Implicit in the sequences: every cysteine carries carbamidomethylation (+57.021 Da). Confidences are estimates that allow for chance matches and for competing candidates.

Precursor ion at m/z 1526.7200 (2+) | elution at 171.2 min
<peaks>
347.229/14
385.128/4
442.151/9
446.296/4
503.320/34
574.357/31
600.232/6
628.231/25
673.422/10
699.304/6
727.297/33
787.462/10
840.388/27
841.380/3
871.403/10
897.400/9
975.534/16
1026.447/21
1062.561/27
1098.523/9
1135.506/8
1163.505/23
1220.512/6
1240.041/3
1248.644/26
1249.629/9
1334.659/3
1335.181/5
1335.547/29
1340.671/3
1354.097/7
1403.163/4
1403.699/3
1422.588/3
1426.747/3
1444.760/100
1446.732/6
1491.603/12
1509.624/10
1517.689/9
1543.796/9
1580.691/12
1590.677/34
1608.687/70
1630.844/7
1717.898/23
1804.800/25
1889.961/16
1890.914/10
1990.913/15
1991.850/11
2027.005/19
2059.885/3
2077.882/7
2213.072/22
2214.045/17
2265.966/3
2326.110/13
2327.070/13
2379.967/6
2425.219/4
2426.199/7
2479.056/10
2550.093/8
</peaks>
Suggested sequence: SCHGWVLGEHGDSSVPVWSGMNVAGVSLK (confidence 99%)
Modifications: only the fixed ones
Matched intensity: 87%
Precursor neutral mass: 3051.425 Da
Stretches of unproven order: S1-H3, P16-V17, G20-M21, S27-K29
Peak annotations: y3 = 347.229, b3 = 385.128, b4 = 442.151, y4 = 446.296, y5 = 503.320, y6 = 574.357, a5 = 600.232, b5 = 628.231, y7 = 673.422, a6 = 699.304, b6 = 727.297, y8 = 787.462, b7 = 840.388, b8 = 897.400, y10 = 975.534, b9 = 1026.447, y11 = 1062.561, y22-NH3^2 = 1098.523, a10 = 1135.506, b10 = 1163.505, b11 = 1220.512, b23^2 = 1240.041, y12 = 1248.644, y26^2 = 1334.659, b12 = 1335.547, b13 = 1422.588, y14-H2O = 1426.747, y14 = 1444.760, b14-H2O = 1491.603, b14 = 1509.624, p-H2O^2 = 1517.689, a15 = 1580.691, b15-H2O = 1590.677, b15 = 1608.687, y16 = 1630.844, y17 = 1717.898, b17 = 1804.800, y19 = 1889.961, b18 = 1990.913, y20 = 2027.005, b19-H2O = 2059.885, b19 = 2077.882, y22 = 2213.072, b21 = 2265.966, y23 = 2326.110, y24 = 2425.219, b23 = 2479.056, b24 = 2550.093

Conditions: Sample species: Homo sapiens. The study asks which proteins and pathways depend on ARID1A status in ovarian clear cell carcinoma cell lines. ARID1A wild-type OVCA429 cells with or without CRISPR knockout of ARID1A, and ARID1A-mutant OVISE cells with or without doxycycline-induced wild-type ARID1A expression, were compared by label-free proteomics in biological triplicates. The sample: strain: OVISE; material: cultured cells; genotype: ARID1A mutant with tet-inducible wild-type ARID1A; treatment: doxycycline (ARID1A induction); dose: 1 µg/ml; time: 96 h; medium: RPMI 1640 with 10% fetal calf serum. Tandem mass spectra were obtained by HCD.